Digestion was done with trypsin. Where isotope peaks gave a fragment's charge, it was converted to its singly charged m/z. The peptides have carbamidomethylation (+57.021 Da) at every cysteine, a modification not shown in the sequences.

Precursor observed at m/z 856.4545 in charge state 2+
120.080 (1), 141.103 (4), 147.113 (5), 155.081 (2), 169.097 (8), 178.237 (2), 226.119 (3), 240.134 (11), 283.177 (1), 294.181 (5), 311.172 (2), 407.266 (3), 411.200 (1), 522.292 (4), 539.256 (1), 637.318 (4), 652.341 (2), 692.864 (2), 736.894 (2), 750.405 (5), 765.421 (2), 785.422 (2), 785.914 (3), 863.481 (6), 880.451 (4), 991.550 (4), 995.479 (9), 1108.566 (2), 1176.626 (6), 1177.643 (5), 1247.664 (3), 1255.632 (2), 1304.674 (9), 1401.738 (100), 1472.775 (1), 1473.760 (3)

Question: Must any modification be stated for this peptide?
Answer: No, none to report.

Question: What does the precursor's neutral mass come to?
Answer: The expression (m/z − 1.00728) × 2 evaluates to 1710.894 Da.

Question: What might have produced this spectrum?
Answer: AAPAPGAGQQLLDDLFK - high

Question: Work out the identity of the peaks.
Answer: [(1401.738, "y13"), (240.134, "b3"), (1304.674, "y12"), (169.097, "int AP"), (863.481, "y7"), (1176.626, "y10"), (750.405, "y6"), (147.113, "y1"), (294.181, "y2"), (141.103, "int AP-CO"), (991.550, "y8"), (637.318, "y5"), (522.292, "y4"), (1247.664, "y11"), (407.266, "y3"), (226.119, "int APG"), (692.864, "y13-NH3++"), (155.081, "int PG"), (311.172, "b4"), (736.894, "y14++"), (785.422, "y15++"), (120.080, "Imm-F"), (411.200, "int PGAGQ"), (1472.775, "y14"), (283.177, "a4"), (539.256, "int PGAGQQ")]

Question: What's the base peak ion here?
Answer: The peak at m/z 1401.738 is y13: the last 13 residues (PGAGQQLLDDLFK), charge 1+.

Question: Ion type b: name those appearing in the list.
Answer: b3 and b4.